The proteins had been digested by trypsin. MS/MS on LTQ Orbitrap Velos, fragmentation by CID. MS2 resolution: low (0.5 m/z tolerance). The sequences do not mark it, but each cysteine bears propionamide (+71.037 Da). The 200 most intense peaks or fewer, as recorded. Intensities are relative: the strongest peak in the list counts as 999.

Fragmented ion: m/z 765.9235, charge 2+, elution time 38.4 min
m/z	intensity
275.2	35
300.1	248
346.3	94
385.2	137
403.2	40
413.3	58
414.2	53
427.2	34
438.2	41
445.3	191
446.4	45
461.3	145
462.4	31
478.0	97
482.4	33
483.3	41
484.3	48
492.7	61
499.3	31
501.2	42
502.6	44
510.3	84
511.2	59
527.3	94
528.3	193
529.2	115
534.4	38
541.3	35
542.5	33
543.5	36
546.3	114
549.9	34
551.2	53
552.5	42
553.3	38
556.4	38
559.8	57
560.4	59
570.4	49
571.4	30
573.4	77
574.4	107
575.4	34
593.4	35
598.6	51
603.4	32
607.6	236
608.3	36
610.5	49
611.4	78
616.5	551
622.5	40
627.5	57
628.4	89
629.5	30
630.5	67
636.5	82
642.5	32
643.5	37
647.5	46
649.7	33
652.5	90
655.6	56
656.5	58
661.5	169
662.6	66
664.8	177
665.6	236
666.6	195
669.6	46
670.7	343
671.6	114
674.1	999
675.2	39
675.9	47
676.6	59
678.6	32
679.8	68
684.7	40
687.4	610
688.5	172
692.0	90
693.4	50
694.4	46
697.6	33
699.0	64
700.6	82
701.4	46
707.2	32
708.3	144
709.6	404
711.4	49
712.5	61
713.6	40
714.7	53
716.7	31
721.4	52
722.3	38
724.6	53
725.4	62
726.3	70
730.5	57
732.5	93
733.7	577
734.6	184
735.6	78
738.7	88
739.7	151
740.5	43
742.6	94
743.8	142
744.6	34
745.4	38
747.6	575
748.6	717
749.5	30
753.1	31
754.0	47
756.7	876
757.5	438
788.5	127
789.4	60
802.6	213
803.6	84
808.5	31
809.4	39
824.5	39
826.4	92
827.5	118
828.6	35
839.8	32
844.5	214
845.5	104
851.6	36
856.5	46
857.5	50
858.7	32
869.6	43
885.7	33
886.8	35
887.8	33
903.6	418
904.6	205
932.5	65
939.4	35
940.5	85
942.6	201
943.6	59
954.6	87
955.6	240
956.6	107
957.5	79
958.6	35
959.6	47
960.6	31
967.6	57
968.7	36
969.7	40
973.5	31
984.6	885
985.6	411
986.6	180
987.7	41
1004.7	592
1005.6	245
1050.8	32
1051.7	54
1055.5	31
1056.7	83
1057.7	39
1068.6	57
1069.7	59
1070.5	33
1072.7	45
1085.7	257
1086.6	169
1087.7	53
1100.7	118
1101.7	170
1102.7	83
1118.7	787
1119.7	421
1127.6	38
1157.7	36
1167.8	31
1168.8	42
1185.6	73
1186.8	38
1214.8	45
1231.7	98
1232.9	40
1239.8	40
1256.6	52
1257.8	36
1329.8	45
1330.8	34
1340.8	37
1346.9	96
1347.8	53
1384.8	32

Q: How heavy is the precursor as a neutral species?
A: With 1.00728 as the proton mass, (m/z − 1.00728) × 2 = 1529.832 Da.

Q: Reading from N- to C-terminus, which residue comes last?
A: Lysine [K].

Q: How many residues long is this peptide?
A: Number of residues: 14.

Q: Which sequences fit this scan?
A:
1. LADLNTTDLEVAKK | 99%

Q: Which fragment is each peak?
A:
  275.2 y2
  300.1 b3
  346.3 y3
  385.2 a4
  413.3 b4
  445.3 y4
  446.4 y4 isotope
  499.3 a5
  510.3 b5-NH3
  527.3 b5
  556.4 y5-H2O
  574.4 y5
  575.4 y5 isotope
  610.5 b6-H2O
  611.4 b6-NH3
  616.5 y11++
  628.4 b6
  629.5 b6 isotope
  674.1 y12++
  687.4 y6
  688.5 y6 isotope
  709.6 y13++
  711.4 b7-H2O
  756.7 precursor-H2O++
  802.6 y7
  803.6 y7 isotope
  826.4 b8-H2O
  827.5 b8-NH3
  828.6 b8-NH3 isotope
  844.5 b8
  845.5 b8 isotope
  903.6 y8
  904.6 y8 isotope
  940.5 b9-NH3
  1004.7 y9
  1005.6 y9 isotope
  1101.7 y10-NH3
  1102.7 y10-NH3 isotope
  1118.7 y10
  1119.7 y10 isotope
  1185.6 b11
  1186.8 b11 isotope
  1231.7 y11
  1232.9 y11 isotope
  1329.8 y12-NH3
  1330.8 y12-NH3 isotope
  1346.9 y12
  1347.8 y12 isotope
  1384.8 b13

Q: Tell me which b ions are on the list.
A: b3, b4, b5, b6, b8, b11 and b13.

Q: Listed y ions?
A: y2, y3, y4, y5, y6, y7, y8, y9, y10, y11, y12 and y13.

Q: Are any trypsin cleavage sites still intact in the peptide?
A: No cut occurred after K13, so the count is 1.

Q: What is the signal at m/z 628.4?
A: m/z: 628.4 | Ion: b6 | Description: the first 6 residues (LADLNT), charge 1+